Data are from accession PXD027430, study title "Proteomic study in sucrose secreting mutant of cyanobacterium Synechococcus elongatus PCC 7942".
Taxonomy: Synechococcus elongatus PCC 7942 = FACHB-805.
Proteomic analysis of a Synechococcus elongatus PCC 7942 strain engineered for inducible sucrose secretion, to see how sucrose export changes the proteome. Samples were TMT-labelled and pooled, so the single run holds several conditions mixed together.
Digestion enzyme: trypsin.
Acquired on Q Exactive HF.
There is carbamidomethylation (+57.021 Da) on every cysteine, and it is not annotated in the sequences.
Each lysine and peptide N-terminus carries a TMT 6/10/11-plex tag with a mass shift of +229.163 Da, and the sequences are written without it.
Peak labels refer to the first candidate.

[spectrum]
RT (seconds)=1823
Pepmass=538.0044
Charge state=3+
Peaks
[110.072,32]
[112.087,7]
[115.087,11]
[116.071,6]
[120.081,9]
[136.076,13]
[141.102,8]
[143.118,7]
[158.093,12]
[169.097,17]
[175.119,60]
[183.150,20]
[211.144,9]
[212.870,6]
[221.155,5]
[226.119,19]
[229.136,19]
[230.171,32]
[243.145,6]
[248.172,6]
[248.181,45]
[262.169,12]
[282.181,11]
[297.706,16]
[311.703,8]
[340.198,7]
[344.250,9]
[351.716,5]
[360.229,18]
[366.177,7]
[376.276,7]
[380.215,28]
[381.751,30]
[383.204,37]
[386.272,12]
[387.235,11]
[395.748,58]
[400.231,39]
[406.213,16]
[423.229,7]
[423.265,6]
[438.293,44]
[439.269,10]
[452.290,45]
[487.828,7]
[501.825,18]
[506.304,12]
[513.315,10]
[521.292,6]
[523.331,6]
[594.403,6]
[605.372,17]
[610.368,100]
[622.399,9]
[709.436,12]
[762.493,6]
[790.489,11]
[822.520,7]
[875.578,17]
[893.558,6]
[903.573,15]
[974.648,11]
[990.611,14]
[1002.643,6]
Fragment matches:
| m/z | ion |
|---|---|
| 175.119 | y1+ +R |
| 400.231 | y3+ +PQ |
| 513.315 | y4+ +L |
| 610.368 | y5+ +P |
| 709.436 | y6+ +V |
| 822.520 | y7+ +L |
| 893.558 | y8+ +A |
| 990.611 | y9+ +P |
| 386.272 | b1+ +R |
| 523.331 | b2+ +H |
| 262.169 | b2++ |
| 622.399 | b3+ +V |
| 311.703 | b3++ |
| 360.229 | b4++ +P |
| 790.489 | b5+ +A |
| 395.748 | b5++ |
| 903.573 | b6+ +L |
| 452.290 | b6++ |
| 1002.643 | b7+ +V |
| 501.825 | b7++ |
| 158.093 | y1-NH3+ |
| 383.204 | y3-NH3+ |
| 506.304 | b2-NH3+ |
| 605.372 | b3-NH3+ |
| 351.716 | b4-NH3++ |
| 387.235 | b5-NH3++ |
| 594.403 | a3+ |
| 762.493 | a5+ |
| 875.578 | a6+ |
| 974.648 | a7+ |
| 141.102 | internal PA-CO |
| 169.097 | internal PA |
| 183.150 | internal PL-CO |
| 211.144 | internal PL |
| 226.119 | internal PQ |
| 282.181 | internal PAL |
| 110.072 | immonium H |
| 112.087 | immonium R-NH3 |
| 230.171 | tag ion |
ID: RHVPALVPLPQR
Confidence: 0.99
Mods: only the fixed ones | Molecular formula: C71[13C]4H127N22[15N]O16 | Error: -1.4 ppm | Matched intensity: 70% | Bonds covered: 10 of 11 | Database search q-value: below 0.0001 | Precursor neutral mass: 1610.991 Da